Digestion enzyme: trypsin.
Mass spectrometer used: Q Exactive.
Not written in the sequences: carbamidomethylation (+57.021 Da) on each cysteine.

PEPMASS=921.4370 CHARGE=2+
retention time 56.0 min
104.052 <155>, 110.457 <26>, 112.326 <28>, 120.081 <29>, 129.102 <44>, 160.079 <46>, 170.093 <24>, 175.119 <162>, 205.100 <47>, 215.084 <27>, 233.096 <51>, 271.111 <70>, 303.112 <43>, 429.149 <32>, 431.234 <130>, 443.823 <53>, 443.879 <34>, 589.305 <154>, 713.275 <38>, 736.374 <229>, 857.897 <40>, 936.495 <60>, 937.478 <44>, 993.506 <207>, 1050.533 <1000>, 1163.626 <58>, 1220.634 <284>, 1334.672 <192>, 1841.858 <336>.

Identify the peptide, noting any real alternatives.
MTSGMNGLGGSIFSAGQAR [99%]

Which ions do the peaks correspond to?
- y1, 175.12
- y4, 431.23
- y6, 589.31
- y7, 736.37
- y9, 936.50
- y10, 993.51
- y11, 1050.53
- y12, 1163.63
- y13, 1220.63
- y14, 1334.67
- b2, 233.10
- b2-H2O, 215.08
- a2, 205.10
- precursor, 1841.86
- int(GMN), 303.11
- Imm-M, 104.05
- Imm-F, 120.08